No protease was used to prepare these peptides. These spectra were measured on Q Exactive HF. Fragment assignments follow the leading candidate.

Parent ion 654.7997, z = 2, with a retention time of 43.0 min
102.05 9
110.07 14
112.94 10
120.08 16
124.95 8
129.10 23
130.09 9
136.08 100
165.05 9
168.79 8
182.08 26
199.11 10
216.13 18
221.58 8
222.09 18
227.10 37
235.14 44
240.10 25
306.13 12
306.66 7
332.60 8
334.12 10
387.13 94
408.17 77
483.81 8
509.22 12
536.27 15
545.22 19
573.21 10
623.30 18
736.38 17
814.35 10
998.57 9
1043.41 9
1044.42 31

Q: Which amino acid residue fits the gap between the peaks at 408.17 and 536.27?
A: The observed gap, 128.10, agrees with the residue mass of lysine (K), 128.09.

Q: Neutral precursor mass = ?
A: Neutral mass: 1307.585 Da; formula: (m/z − 1.00728) × 2.

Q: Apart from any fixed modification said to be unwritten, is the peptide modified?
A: Yes, list cyclisation to pyroglutamate on the N-terminus and oxidation on M3.

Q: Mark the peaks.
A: 136.08 (immonium Y), 387.13 (b_3), 408.17 (y_3), 227.10 (int(PE)), 182.08 (y_1), 240.10 (b_2), 545.22 (a_4), 623.30 (y_5), 216.13 (int(SK)), 222.09 (b_2-H2O), 736.38 (y_6), 536.27 (y_4), 306.13 (int(M[+15.9949]W-CO)), 509.22 (b_4-CH4SO), 573.21 (b_4), 334.12 (int(M[+15.9949]W)), 199.11 (int(PE-CO)), 102.05 (immonium E)

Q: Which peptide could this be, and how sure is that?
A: [-17.0265]-QQM[+15.9949]WISKPEY, 0.99